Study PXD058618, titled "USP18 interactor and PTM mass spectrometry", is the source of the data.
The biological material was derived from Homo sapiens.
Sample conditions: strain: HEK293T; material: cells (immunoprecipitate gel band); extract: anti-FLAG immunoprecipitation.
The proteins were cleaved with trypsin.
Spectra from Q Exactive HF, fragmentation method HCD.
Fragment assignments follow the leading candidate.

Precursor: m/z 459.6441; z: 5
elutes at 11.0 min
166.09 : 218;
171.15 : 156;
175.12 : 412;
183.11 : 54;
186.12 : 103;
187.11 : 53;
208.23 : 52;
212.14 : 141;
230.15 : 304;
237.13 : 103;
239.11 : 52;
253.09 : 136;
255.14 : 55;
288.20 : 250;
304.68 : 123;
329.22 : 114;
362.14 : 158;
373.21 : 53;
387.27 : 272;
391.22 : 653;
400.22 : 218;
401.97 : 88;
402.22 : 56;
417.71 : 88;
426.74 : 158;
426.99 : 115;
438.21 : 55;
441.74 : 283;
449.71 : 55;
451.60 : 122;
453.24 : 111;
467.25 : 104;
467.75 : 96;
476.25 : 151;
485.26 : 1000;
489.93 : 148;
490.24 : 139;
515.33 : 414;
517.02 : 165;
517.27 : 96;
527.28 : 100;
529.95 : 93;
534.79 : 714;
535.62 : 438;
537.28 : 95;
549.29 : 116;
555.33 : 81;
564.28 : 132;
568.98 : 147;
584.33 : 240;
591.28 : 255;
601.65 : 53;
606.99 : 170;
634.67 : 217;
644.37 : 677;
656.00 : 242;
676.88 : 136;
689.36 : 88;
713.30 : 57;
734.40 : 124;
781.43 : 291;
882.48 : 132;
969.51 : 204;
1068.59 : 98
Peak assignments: y1+ +R (175.12), y2+ +L (288.20), y3+ +V (387.27), y4+ +Q (515.33), y5+ +E (644.37), y6+ +H (781.43), y6++ (391.22), y7+ +T (882.48), y7++ (441.74), y8+ +S (969.51), y8++ (485.26), y9++ +V (534.79), y10++ +V (584.33), y12++ +GK (676.88), y12+++ (451.60), y13++ +D (734.40), y13+++ (489.93), y14+++ +H (535.62), y16+++ +DV (606.99), y17+++ +M(+15.99) (656.00), b2+ +TK (230.15), b3+ +V (329.22), b4+ +M(+15.99) (476.25), b5+ +D (591.28), b10++ (564.28), b2-H2O+ (212.14), b5-CH4SO+ (527.28), internal-GK (186.12), internal-VS (187.11), internal-VH (237.13), internal-TH (239.11), internal-HD (253.09), internal-VM(+15.99)D (362.14), internal-DGKV (400.22), internal-HDGK (438.21)
Matches: {"TKVM(+15.99)DVHDGKVVSTHEQVLR": "high, 99%"}
PTMs: oxidation on M4; Formula: C97H164N30O32S; Calculated mass: 2293.1849 Da; Cleavages seen: 17 of 19; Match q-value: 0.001; Taxon: Homo sapiens; Order not shown by the fragments: T1-K2, G9-K10